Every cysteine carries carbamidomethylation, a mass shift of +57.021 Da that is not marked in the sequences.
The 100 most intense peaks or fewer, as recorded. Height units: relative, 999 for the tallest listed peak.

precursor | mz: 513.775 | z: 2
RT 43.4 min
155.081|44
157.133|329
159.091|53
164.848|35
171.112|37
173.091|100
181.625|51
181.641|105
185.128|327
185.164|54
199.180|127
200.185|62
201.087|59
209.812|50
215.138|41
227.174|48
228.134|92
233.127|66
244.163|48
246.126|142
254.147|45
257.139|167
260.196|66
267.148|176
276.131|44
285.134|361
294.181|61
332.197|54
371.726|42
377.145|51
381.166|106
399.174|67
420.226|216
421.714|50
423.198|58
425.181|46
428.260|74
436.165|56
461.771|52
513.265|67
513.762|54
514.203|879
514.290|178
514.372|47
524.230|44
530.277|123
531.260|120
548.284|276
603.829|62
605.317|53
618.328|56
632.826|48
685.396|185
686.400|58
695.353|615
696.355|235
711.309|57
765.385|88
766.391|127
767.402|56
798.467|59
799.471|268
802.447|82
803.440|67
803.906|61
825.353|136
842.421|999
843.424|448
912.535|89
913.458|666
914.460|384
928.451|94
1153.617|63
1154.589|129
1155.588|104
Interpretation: IAFFQCIK
Conf.: very high
Mods: only the fixed ones; Formula: C49H75N11O11S; Theoretical neutral mass: 1025.5368 Da; Cleavages seen: 6 of 7; Source protein: Intermembrane lipid transfer protein VPS13 (VPS13, Q07878); Protein's organism: Saccharomyces cerevisiae; Precursor neutral mass: 1025.535 Da; Order taken from the database: I7-K8
Peak identities: 157.133 a2, 185.128 b2, 260.196 y2, 276.131 internal-FQ, 332.197 b3, 420.226 y3, 421.714 y6(2+), 436.165 internal-FQC, 530.277 y4-18, 531.260 y4-17, 548.284 y4, 695.353 y5, 696.355 y5 M+1, 842.421 y6, 843.424 y6 M+1, 913.458 y7, 914.460 y7 M+1

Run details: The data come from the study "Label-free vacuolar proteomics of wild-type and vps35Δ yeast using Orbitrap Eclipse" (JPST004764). The sample was prepared from Saccharomyces cerevisiae. Conditions of this sample: strain: BY4741; material: isolated vacuoles; genotype: vps35 deletion; time: stationary phase. Digestion protease: trypsin. MS2 spectra: HCD, acquired on Orbitrap Eclipse.